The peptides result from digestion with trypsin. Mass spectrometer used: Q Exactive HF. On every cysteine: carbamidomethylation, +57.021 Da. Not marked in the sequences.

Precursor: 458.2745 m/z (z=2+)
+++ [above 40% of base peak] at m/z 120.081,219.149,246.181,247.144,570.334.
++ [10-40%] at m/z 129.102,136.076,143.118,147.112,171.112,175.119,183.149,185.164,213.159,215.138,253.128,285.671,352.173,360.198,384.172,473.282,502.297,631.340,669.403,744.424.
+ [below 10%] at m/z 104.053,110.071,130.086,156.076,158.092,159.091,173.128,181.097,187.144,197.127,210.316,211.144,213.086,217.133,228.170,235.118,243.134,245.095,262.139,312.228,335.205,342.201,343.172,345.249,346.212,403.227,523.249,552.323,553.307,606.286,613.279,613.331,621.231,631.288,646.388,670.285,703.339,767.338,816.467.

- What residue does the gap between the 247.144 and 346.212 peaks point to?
  The gap comes to 99.068. The residue that fits is valine (V), residue mass 99.068.

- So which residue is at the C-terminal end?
  Arginine, i.e. R.

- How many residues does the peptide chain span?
  Number of residues: 9.

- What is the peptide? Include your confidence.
  VFVPIGGAR, 99%

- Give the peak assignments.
  175.119 y1, 360.198 y4, 473.282 y5, 570.334 y6, 285.671 y6++, 669.403 y7, 335.205 y7++, 816.467 y8, 247.144 b2, 346.212 b3, 158.092 y1-NH3, 343.172 y4-NH3, 553.307 y6-NH3, 219.149 a2, 143.118 int. IG-CO, 171.112 int. IG, 183.149 int. PI-CO, 197.127 int. VP, 211.144 int. PI, 120.081 Imm-F

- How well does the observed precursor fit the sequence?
  Theory gives m/z 458.2742; the error is then +0.7 ppm.